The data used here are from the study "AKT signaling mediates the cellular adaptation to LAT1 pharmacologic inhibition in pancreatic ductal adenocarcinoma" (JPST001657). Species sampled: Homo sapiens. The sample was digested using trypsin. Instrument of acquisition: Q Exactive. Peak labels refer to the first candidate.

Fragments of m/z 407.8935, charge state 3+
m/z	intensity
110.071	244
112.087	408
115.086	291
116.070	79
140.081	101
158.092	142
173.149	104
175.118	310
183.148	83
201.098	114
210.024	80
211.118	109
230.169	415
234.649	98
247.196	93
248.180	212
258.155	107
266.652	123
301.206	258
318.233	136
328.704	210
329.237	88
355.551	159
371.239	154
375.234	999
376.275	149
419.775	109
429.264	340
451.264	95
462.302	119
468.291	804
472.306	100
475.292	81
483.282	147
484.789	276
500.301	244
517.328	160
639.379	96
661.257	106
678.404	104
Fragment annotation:
  175.118 y_1+
  301.206 b_1+
  429.264 b_2+
  500.301 b_3+
  328.704 b_4++
  158.092 y_1-NH3+
  258.155 y_2-H3PO4+
  371.239 y_3-H3PO4+
  468.291 y_4-H3PO4+
  234.649 y_4-H3PO4++
  639.379 b_4-NH3+
  475.292 b_7-H3PO4++
  472.306 a_3+
  375.234 p-H3PO4+++
  112.087 R-NH3 immonium
  230.169 intact tag
Suggested sequence: [+229.1629]-AQARPLT[+79.9663]R, confident
Modifications: a TMT 6/10/11-plex tag on the N-terminus and phosphorylation on T7
Chemical formula: C46[13C]4H90N16[15N]O16P
Monoisotopic mass: 1220.6594 Da
Precursor error: -0.6 ppm
Organism: Homo sapiens
Measured neutral mass: 1220.659 Da
Residues the ladder does not order: P5-T7